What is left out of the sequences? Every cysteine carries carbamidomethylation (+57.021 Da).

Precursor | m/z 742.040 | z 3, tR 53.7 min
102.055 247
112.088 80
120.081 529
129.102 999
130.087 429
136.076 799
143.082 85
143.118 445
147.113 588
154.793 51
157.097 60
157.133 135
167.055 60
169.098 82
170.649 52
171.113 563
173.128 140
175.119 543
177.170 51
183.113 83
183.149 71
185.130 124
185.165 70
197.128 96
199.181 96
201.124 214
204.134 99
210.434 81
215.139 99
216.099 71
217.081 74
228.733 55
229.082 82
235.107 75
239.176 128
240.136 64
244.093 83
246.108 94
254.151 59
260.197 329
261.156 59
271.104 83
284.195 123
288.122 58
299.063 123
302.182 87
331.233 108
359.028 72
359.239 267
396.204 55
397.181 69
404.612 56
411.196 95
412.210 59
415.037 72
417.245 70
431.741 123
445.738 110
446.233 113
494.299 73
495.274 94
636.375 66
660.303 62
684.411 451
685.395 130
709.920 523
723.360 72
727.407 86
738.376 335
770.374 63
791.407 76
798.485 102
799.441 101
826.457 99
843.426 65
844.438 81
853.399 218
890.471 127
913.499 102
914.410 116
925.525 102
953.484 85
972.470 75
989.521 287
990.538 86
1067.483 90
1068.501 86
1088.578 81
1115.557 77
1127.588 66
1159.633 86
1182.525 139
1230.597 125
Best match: VAILSNSAGTKDDVDYTDAIR
Estimated confidence: 0.99
Share of listed intensity explained: 28%; Cleavages seen: 10 of 20; Precursor neutral mass: 2223.098 Da
Annotated peaks: {"112.088": "imm(R-17)", "136.076": "imm(Y)", "143.118": "a2", "171.113": "b2", "175.119": "y1", "216.099": "int(SAG)", "284.195": "b3", "359.239": "y3", "685.395": "b7", "738.376": "y6", "770.374": "y14^2", "853.399": "y7", "914.410": "y17^2", "1067.483": "y9", "1182.525": "y10"}

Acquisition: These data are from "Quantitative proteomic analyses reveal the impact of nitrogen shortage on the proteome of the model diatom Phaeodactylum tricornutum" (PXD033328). Species: Phaeodactylum tricornutum. Recorded for this sample: strain: Pt1 CCMP2561; material: cells; time: 7 days. The protein sample was treated with trypsin for digestion. Recorded with HCD fragmentation (instrument: Q Exactive HF).